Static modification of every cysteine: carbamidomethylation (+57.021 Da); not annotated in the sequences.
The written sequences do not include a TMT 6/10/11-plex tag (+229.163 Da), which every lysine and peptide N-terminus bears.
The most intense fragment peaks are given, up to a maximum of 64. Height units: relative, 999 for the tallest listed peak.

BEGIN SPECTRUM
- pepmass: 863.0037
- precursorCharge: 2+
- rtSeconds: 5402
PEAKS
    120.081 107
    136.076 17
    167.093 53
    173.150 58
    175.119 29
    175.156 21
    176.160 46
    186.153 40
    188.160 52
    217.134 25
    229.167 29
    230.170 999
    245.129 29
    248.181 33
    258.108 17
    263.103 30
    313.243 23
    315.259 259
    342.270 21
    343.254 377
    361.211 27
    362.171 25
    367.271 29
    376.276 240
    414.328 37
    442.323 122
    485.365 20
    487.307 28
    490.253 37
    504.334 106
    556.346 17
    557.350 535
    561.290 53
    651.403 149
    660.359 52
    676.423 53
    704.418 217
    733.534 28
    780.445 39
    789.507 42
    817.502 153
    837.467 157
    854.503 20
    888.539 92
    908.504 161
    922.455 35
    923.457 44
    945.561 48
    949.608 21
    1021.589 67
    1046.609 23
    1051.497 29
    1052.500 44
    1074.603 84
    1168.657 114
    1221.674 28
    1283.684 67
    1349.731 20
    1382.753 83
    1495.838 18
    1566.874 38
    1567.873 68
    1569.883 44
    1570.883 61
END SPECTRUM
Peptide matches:
#1 IVDFLAGEFQK (secure, 99%)
Modifications: only the fixed ones | Calculated mass: 1723.9915 Da | Matched intensity: 79% | Bonds covered: 10 of 10 | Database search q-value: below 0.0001 | Precursor neutral mass: 1723.993 Da | Order not fixed by the main ion series: none
What each peak is: 376.276 is y1 | 504.334 is y2 | 651.403 is y3 | 780.445 is y4 | 837.467 is y5 | 908.504 is y6 | 1021.589 is y7 | 1168.657 is y8 | 1283.684 is y9 | 1382.753 is y10 | 343.254 is b1 | 442.323 is b2 | 557.350 is b3 | 704.418 is b4 | 817.502 is b5 | 888.539 is b6 | 945.561 is b7 | 1074.603 is b8 | 1221.674 is b9 | 1349.731 is b10 | 487.307 is y2-NH3 | 315.259 is a1 | 414.328 is a2 | 676.423 is a4 | 789.507 is a5 | 1046.609 is a8 | 258.108 is AGE internal | 263.103 is DF internal | 362.171 is VDF internal | 120.081 is immonium F | 230.170 is intact tag
Probable second peptide in the scan: MEAVFDEPFILITDKK (3+, m/z 861.83): 490.253 is b2 | 561.290 is b3 | 660.359 is b4 | 733.534 is y2 | 922.455 is b6 | 949.608 is y4 | 1051.497 is b7

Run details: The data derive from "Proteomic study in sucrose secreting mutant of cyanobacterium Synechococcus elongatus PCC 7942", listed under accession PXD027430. Organism of origin: Synechococcus elongatus PCC 7942 = FACHB-805. Conditions of this sample: strain: PCC 7942. Enzyme used for proteolysis: trypsin. Data acquired on Q Exactive HF.